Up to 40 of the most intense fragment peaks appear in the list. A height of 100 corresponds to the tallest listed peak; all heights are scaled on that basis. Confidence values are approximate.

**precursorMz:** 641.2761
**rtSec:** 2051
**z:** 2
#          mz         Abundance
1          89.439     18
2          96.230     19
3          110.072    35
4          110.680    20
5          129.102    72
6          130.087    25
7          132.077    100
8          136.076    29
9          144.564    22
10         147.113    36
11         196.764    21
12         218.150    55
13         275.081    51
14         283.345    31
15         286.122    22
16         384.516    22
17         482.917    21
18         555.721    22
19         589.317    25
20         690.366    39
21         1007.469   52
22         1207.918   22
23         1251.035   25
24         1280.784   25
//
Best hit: NC[+57.0215]GEMTEIEAK
Probability: 99%
Mods: carbamidomethylation on C2 | Molecular formula: C50H84N14O21S2 | Mass error: -0.0 ppm | Bond coverage: 5 of 10 | Precursor neutral mass: 1280.538 Da
Assignments:
y1-H2O+	129.102
y1-NH3+	130.087
y1+	147.113
y2+	218.150
b2+	275.081
y5+	589.317
y6+	690.366
y9+	1007.469

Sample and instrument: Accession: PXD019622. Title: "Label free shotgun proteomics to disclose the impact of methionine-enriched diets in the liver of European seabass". Source organism: Dicentrarchus labrax. Recorded for this sample: material: liver; time: 85 days of feeding. Digestion protease: trypsin. The instrument used was Q Exactive.